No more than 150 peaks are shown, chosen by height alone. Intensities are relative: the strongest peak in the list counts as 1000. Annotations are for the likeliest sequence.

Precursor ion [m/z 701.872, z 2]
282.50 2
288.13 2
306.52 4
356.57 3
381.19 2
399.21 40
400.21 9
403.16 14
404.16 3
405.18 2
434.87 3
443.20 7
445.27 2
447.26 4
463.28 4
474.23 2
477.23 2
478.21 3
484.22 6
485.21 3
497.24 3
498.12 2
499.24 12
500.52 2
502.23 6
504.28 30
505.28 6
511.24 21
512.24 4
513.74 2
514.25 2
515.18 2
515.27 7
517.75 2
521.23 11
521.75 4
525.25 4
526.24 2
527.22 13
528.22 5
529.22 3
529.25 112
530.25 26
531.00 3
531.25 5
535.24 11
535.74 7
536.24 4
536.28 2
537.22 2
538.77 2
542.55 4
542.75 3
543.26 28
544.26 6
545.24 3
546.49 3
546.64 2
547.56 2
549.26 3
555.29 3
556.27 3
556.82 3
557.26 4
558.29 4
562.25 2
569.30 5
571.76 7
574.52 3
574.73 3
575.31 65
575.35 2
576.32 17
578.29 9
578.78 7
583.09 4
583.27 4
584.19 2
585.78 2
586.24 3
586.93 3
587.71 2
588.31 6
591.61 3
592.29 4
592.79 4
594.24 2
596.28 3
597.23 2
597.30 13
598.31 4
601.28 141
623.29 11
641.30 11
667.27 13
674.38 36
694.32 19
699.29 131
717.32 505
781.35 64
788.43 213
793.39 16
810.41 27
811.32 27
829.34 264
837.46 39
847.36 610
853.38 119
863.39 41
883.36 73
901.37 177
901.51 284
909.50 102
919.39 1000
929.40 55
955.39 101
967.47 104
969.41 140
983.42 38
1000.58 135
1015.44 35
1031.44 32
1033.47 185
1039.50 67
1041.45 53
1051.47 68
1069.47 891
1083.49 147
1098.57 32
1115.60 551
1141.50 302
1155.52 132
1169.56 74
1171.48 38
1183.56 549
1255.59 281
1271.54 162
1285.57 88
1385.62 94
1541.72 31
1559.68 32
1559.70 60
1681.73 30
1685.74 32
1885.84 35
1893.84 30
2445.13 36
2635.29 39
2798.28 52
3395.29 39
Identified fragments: [(447.26, "y4"), (504.28, "y5"), (575.31, "y6"), (674.38, "y7"), (788.43, "y8"), (901.51, "y9"), (1000.58, "y10"), (1115.60, "y11"), (288.13, "b2"), (403.16, "b3"), (502.23, "b4"), (558.29, "y6-17"), (1098.57, "y11-17"), (484.22, "b4-18"), (597.30, "b5-18"), (810.41, "b7-18"), (474.23, "a4"), (404.16, "b3+i"), (505.28, "y5+i"), (576.32, "y6+i"), (598.31, "b5-18+i")]
Peptide: TWDVLNVAGNVSK 0.99
Modifications: none | Monoisotopic mass: 1401.7252 Da | Explained intensity: 15% | Protein's organism: Clostridioides difficile | Observed mass: 1401.729 Da

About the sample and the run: Sampled organism(s): Clostridioides difficile 630. Recorded for this sample: strain: 630; method: 15N metabolic labelling; ZIC-HILIC fractionation; nanoLC FT-ICR MS/MS. Enzymatic digestion was performed using trypsin.